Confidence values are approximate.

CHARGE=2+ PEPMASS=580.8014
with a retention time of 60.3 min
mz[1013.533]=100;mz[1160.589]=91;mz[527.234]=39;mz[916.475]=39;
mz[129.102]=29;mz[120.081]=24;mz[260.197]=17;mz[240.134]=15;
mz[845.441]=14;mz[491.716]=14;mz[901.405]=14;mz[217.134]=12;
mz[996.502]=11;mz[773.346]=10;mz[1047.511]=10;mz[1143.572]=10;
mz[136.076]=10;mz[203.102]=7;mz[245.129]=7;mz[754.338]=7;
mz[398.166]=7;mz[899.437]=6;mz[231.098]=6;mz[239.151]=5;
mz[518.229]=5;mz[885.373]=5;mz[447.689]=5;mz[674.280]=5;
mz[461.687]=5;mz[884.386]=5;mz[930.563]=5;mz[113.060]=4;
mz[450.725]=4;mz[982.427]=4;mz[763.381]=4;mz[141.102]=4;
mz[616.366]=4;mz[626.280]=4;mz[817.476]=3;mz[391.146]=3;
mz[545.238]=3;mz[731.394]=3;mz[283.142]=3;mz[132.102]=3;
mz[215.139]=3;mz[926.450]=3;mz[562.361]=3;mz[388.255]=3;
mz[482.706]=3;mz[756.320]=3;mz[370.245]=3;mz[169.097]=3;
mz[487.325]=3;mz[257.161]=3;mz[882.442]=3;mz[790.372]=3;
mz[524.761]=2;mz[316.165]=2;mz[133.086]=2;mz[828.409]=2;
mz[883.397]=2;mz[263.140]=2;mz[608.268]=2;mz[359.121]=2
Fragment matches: y1 132.102; y2 260.197; y3 388.255; y4 487.325; y5 616.366; y6 731.394; y7 845.441; y8 916.475; y9 1013.533; b2 245.129; b3 316.165; b5 545.238; b6 674.280; b7 773.346; b8 901.405; y3-H2O 370.245; y7-NH3 828.409; y9-NH3 996.502; b7-NH3 756.320; b8-H2O 883.397; b8-NH3 884.386; a2 217.134; parent 1160.589; internal PA-CO 141.102; internal PA 169.097; internal QK 257.161; internal PAN 283.142; internal NDE 359.121; internal PAND 398.166; internal PANDEV 626.280; F immonium 120.081
First choice: FPANDEVQKL
How sure: confident
Mods: none
Molecular formula: C52H81N13O17
Error: +0.8 ppm
Intensity explained: 64%
Bonds covered: 9 of 9
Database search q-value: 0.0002
Protein: Leucine-rich repeat serine/threonine-protein kinase 2 (LRRK2, Q5S007)
Protein positions: 170-179
Organism: Homo sapiens
Order taken from the database: none

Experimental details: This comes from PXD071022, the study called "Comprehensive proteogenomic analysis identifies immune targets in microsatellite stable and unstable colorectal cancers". Sample from Homo sapiens. Experimental condition: material: primary tumor tissue (large intestine); clinical group: colorectal adenocarcinoma; extract: HLA class I peptides (W6/32 immunoprecipitation). Was there a digestion step? No, the peptides were measured without protease treatment. Instrument of acquisition: Orbitrap Ascend.